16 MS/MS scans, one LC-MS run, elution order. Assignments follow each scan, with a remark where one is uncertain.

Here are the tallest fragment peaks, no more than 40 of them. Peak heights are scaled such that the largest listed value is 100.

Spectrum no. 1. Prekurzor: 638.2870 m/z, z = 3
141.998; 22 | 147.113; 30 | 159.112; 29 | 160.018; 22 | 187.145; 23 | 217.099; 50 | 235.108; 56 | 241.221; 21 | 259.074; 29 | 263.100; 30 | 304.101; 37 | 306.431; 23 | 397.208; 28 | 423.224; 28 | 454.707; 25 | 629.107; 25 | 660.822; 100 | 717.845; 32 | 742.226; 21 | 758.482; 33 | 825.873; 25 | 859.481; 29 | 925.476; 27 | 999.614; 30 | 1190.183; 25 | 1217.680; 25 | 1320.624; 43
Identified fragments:
y1	147.113
y3	423.224
y10	1320.624
y10^2	660.822
y11^2	717.845
y13^2	825.873
b2	263.100
a2	235.108
internal PEK[+42.0106]	397.208
Best candidate: FDDTNPEK[+42.0106]EKEDFEK (0.50); alternatively FDDTNPEKEK[+42.0106]EDFEK (0.40)
From protein: Bifunctional glutamate/proline--tRNA ligase (EPRS1, P07814) | Position in protein: 236-250 | Species: Homo sapiens

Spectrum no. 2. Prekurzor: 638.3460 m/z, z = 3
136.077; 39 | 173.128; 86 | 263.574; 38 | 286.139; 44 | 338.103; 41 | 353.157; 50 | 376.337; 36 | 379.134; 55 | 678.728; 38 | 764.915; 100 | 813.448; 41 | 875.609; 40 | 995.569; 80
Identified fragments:
y8	995.569
y13^2	764.915
b3	286.139
Best candidate: EGVVGPELHHK[+42.0106]LLSAER (0.60)

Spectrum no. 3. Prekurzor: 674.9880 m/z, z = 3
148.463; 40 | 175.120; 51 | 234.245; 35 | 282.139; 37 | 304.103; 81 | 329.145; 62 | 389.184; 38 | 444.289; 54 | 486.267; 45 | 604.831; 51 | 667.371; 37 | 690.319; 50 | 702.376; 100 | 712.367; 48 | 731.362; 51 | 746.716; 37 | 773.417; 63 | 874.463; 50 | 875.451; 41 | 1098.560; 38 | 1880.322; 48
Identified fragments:
y1	175.120
y3	444.289
y5	702.376
y6	773.417
y7	874.463
b3	389.184
b6	690.319
Best candidate: KMEDSVGC[+57.0215]LETAEEVK[+42.0106]R (0.90)
PTMs: carbamidomethylation on C8 and acetylation on K16 | From protein: Myosin-9 (MYH9, P35579) | Position in protein: 1372-1388 | Species: Homo sapiens

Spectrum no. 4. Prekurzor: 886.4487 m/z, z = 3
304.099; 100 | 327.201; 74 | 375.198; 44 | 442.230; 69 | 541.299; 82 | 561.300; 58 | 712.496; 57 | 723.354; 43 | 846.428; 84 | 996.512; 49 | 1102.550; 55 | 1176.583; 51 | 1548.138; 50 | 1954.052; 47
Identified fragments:
y5	561.300
y8	846.428
y11	1176.583
b4	442.230
b5	541.299
y14-H2O^2	723.354
internal K[+42.0106]GV	327.201
Best candidate: VDK[+42.0106]GVVPLAGTDGETTTQGLDGLSER (0.50); alternatively [+42.0106]-VDKGVVPLAGTDGETTTQGLDGLSER (0.10)

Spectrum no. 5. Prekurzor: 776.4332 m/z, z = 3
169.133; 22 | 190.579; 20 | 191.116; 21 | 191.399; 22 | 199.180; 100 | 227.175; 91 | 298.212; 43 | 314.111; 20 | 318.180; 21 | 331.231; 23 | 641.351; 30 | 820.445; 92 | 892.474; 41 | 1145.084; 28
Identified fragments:
y3	331.231
y14^2	820.445
y16^2	892.474
b2	227.175
b3	298.212
a2	199.180
internal AFV	318.180
Best candidate: IIAFVGSPVEDNEK[+42.0106]DLVKLAK (0.45); alternatively IIAFVGSPVEDNEKDLVK[+42.0106]LAK (0.40)
From protein: 26S proteasome non-ATPase regulatory subunit 4 (PSMD4, P55036) | Position in protein: 109-129 | Species: Homo sapiens

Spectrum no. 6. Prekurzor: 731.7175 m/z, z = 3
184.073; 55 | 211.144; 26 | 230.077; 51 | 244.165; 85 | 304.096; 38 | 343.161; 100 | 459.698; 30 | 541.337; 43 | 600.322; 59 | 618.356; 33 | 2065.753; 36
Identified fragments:
y2	244.165
y5	541.337
b2	230.077
b3	343.161
internal IP	211.144
Best candidate: NDLMEYAK[+42.0106]QHGIPIPVTPK (0.60)

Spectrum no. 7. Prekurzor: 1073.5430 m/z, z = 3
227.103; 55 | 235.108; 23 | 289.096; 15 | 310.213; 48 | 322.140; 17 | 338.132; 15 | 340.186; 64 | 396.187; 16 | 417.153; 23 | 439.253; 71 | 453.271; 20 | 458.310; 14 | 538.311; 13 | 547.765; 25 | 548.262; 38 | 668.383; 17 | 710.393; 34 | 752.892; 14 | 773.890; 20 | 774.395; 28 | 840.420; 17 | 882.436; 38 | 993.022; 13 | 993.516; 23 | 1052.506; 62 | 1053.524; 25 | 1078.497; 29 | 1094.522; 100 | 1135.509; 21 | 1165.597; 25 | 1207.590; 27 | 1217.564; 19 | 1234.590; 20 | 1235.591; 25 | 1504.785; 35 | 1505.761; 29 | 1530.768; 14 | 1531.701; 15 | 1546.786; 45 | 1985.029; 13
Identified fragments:
y3	458.310
y5	710.393
y7	882.436
y9	1094.522
y9^2	547.765
y10	1207.590
y13	1546.786
y13^2	773.890
y17	1985.029
y17^2	993.022
b2	235.108
b3	322.140
b10	1135.509
b11	1234.590
b11-NH3	1217.564
internal IVP	310.213
internal PEI	340.186
internal C[+57.0215]QQ	417.153
internal PIVE	439.253
internal PEIL	453.271
y13^2 isotope	774.395
y17^2 isotope	993.516
b11 isotope	1235.591
Best candidate: YASIC[+57.0215]QQNGIVPIVEPEILPDGDHDLK[+42.0106]R (0.90)
PTMs: carbamidomethylation on C5 and acetylation on K27

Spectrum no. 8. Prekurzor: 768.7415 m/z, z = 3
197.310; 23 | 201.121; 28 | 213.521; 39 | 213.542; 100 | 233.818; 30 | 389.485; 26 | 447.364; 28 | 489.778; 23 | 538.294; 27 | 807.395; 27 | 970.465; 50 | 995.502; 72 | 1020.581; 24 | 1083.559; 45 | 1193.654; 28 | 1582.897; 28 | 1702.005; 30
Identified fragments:
y8	995.502
b2	201.121
b5	538.294
b8	807.395
b9	970.465
b10	1083.559
Best candidate: SLLHSPGDYILLSADK[+42.0106]YEIK (0.80); alternatively SLLHSPGDYILLSADKYEIK[+42.0106] (0.10)
From protein: F-box/WD repeat-containing protein 2 (FBXW2, Q9UKT8) | Position in protein: 283-302 | Species: Homo sapiens

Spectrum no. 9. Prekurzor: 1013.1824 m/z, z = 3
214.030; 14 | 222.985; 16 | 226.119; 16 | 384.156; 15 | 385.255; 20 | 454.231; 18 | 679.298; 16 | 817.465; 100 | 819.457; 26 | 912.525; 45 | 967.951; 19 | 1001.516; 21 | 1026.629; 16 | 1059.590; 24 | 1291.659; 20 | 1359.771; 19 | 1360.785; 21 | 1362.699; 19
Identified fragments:
y3	385.255
y7	817.465
y9	1059.590
y11	1291.659
y12	1362.699
y8-H2O	912.525
Best candidate: EAAENSLVAYK[+42.0106]AASDIAMTELPPTHPIR (0.55); alternatively [+42.0106]-EAAENSLVAYKAASDIAMTELPPTHPIR (0.05)

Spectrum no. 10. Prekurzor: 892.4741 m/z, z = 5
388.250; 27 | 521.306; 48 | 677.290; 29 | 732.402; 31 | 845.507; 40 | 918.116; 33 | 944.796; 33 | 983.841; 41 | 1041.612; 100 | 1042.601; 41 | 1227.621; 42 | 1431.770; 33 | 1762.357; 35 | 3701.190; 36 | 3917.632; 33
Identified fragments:
y3	388.250
y6	732.402
y7	845.507
y9	1041.612
y9^2	521.306
Best candidate: SKDIVLVAYSALGSHREEPWVDPNSPVLLEDPVLC[+57.0215]ALAKK[+42.0106] (0.50); alternatively SKDIVLVAYSALGSHREEPWVDPNSPVLLEDPVLC[+57.0215]ALAK[+42.0106]K (0.10)

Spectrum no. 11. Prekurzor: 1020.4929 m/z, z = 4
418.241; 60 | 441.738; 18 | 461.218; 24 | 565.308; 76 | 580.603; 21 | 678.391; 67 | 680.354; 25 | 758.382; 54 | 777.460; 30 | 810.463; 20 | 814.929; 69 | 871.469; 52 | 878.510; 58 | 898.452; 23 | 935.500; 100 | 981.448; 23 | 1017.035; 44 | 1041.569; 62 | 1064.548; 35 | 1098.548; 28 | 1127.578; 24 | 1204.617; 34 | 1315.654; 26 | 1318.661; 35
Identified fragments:
y4	418.241
y5	565.308
y6	678.391
y7	777.460
y8	878.510
y9	1041.569
y10	1204.617
y11	1318.661
b14^2	758.382
b16^2	871.469
b17^2	935.500
b18^2	1017.035
b19^2	1098.548
Best candidate: AK[+42.0106]NPWPNVDAHSGVLLQYYGM[+15.9949]TEMNYYTVLFGVSR (0.45); alternatively AK[+42.0106]NPWPNVDAHSGVLLQYYGMTEM[+15.9949]NYYTVLFGVSR (0.40)
From protein: Citrate synthase, mitochondrial (CS, O75390) | Position in protein: 394-428 | Species: Homo sapiens

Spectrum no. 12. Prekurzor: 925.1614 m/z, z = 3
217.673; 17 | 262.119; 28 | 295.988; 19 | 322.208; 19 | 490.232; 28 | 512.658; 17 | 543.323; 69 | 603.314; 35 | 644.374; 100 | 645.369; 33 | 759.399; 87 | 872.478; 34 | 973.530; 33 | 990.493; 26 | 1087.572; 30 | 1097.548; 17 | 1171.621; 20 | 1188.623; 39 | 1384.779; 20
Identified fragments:
y4	543.323
y5	644.374
y6	759.399
y7	872.478
y8	973.530
y9	1087.572
y10	1188.623
b3	262.119
b5	490.232
b6	603.314
Best candidate: FGGIDILVNNASAISLTNTLDTPTK[+42.0106]R (0.90)
PTMs: acetylation on K25 | From protein: Hydroxysteroid dehydrogenase-like protein 2 (HSDL2, Q6YN16) | Position in protein: 92-117 | Species: Homo sapiens

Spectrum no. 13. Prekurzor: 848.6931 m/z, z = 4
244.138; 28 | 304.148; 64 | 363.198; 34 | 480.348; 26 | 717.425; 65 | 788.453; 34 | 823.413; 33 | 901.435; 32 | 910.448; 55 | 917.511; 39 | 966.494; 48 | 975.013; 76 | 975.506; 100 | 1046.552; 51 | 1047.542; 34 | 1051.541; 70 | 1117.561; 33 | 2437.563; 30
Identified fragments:
y3	363.198
y7	717.425
y8	788.453
y9	917.511
y10	1046.552
b19^2	966.494
b20^2	1051.541
b18-NH3^2	901.435
Best candidate: IMRPDDANVAGNVHGGTILK[+42.0106]MIEEAGAIISTR (0.60)

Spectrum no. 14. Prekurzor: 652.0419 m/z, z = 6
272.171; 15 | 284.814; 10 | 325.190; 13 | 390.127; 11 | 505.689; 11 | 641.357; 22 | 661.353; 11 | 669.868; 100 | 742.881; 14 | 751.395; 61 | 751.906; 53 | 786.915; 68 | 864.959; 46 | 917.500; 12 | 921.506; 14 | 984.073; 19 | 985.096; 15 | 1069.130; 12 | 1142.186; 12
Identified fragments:
y2	272.171
y10^2	641.357
y11^2	669.868
y12^2	751.395
y13^2	786.915
y15^2	864.959
y16^2	921.506
y11-NH3^2	661.353
y12-NH3^2	742.881
Best candidate: VPPVQVSPLIKLGRYSALFLGVAYGATRYNYLKPR (0.60)

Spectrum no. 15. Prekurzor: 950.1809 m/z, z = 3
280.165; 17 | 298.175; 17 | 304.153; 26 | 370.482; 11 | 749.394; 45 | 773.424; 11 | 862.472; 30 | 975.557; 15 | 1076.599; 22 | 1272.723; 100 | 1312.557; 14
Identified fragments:
y7	749.394
y8	862.472
y9	975.557
y10	1076.599
y12	1272.723
internal PVT-H2O	280.165
internal PVT	298.175
Best candidate: GTGK[+42.0106]WTAISALEYGVPVTLIGEAVFAR (0.55); alternatively [+42.0106]-GTGKWTAISALEYGVPVTLIGEAVFAR (0.05)

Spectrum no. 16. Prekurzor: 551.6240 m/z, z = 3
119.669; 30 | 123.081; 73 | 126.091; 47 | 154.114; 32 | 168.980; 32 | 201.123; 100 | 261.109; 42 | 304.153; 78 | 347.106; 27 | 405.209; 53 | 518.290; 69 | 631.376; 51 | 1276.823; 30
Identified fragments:
y3	405.209
y4	518.290
y5	631.376
a2	201.123
imm(K(ac)-NH3)	126.091
Best candidate: DLTDYLMK[+42.0106]ILTER (0.90)
PTMs: acetylation on K8

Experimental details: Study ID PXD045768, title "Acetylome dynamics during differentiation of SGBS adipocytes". Taxonomy: Homo sapiens. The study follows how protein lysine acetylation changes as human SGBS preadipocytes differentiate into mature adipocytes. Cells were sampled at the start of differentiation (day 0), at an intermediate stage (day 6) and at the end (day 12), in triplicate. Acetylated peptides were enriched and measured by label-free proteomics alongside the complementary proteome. Conditions of this sample: strain: SGBS; material: differentiating adipocytes (cells); treatment: adipogenic differentiation; extract: acetyl-lysine immunoaffinity enriched peptides. The protease here was trypsin. MS instrument: Q Exactive HF.